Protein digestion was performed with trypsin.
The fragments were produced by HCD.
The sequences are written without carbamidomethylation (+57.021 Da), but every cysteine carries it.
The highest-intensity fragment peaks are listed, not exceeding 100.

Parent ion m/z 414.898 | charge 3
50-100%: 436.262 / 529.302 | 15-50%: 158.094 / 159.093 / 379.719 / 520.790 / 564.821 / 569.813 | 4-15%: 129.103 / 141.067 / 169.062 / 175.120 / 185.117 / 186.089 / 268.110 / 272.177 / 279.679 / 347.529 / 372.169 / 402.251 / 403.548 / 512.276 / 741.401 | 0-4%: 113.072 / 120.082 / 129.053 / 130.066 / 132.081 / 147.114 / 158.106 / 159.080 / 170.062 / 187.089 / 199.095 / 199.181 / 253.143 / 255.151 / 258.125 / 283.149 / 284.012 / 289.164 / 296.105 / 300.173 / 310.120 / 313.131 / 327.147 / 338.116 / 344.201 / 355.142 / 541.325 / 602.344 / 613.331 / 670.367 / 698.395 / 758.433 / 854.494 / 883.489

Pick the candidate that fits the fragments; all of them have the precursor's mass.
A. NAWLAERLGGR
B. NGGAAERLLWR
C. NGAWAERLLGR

A

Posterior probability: 0.99
Fragment matches: 529.302 (y9++); 436.262 (y8++); 379.719 (y7++); 158.094 (a2); 159.093 (immonium W); 520.790 (y9-NH3++); 564.821 (y10++); 186.089 (b2); 169.062 (b2-NH3); 741.401 (y7-NH3); 279.679 (y5++); 272.177 (internal WL-CO); 372.169 (b3); 402.251 (y4); 175.120 (y1); 670.367 (y6-NH3); 289.164 (y3); 541.325 (y5-NH3); 344.201 (y6++); 854.494 (y8-NH3); 258.125 (internal AW); 758.433 (y7); 300.173 (internal WL); 355.142 (b3-NH3)